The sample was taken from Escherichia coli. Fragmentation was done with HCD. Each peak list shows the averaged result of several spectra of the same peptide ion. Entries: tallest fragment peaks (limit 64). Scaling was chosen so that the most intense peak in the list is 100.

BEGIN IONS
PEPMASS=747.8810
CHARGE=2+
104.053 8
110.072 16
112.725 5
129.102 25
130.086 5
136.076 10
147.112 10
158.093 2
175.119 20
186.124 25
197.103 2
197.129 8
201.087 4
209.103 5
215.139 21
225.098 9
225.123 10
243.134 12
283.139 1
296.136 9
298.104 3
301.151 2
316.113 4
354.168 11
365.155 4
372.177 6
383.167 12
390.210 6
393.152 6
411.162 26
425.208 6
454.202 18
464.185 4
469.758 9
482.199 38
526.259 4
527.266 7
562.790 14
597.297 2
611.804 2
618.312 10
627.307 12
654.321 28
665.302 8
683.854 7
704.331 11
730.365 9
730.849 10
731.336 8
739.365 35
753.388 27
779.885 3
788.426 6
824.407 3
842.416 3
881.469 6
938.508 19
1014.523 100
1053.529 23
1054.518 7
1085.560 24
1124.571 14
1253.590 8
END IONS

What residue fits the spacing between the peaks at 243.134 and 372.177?
Between the peaks lies a gap of 129.043, matching glutamate (E), for which the residue mass is 129.043.

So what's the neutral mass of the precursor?
Subtract 1.00728 from the m/z and multiply the result by 2: 1493.747 Da.

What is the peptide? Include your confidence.
ELEANGKVGATYSR [confident, 99%]

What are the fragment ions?
136.076 is imm Y; 158.093 is y1-NH3; 175.119 is y1; 215.139 is a2; 225.123 is b2-H2O; 243.134 is b2; 354.168 is b3-H2O; 372.177 is b3; 425.208 is y3; 469.758 is y9^2; 526.259 is y4; 527.266 is b11-NH3^2; 597.297 is y5; 618.312 is y12-NH3^2; 654.321 is y6; 739.365 is precursor-NH3^2; 753.388 is y7; 824.407 is b8-NH3; 881.469 is y8; 938.508 is y9; 1053.529 is b11-NH3; 1054.518 is b11-NH3+i

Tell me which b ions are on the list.
b2 and b3.